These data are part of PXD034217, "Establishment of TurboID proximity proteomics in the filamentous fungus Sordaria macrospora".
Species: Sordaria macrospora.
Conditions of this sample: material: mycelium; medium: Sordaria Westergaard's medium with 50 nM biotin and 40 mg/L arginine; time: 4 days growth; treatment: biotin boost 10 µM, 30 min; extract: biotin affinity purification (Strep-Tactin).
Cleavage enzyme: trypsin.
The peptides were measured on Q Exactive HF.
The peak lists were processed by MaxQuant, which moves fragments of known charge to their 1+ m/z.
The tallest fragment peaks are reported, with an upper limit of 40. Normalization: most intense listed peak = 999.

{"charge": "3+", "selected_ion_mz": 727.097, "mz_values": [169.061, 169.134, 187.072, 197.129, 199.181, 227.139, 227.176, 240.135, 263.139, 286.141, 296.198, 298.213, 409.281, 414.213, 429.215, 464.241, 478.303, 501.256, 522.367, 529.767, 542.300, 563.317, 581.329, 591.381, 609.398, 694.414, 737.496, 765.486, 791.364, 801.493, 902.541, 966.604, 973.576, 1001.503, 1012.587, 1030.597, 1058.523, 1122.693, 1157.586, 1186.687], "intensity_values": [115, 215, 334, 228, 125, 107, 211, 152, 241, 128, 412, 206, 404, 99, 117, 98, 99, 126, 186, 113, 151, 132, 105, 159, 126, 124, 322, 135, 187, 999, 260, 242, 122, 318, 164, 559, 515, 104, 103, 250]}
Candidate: EGVPVVLISVGVGATPLM[+15.9949]AILK
Estimated confidence: 0.90
Modified residues: oxidation on M18
Elemental formula: C100H175N23O28S
Intensity explained: 63%
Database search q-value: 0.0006
Protein's organism: Sordaria macrospora
Neutral mass: 2178.269 Da
Residues whose order the peaks leave open: E1-G2, P4-V6, I8-V10, G11-V12, P16-K22
Assigned peaks:
* 169.061 = b2-H2O
* 187.072 = b2
* 286.141 = b3
* 296.198 = int(VPV)
* 298.213 = int(AIL)
* 409.281 = int(PVVL)
* 429.215 = int(PLM[+15.9949]A)
* 522.367 = int(PVVLI)
* 542.300 = int(PLM[+15.9949]AI)
* 563.317 = b6-H2O
* 581.329 = b6
* 609.398 = int(PVVLIS)
* 694.414 = b7
* 737.496 = y7-CH4SO
* 801.493 = y7
* 902.541 = y8
* 966.604 = y10-CH4SO
* 973.576 = y9
* 1012.587 = y10-H2O
* 1030.597 = y10
* 1122.693 = y12-CH4SO
* 1186.687 = y12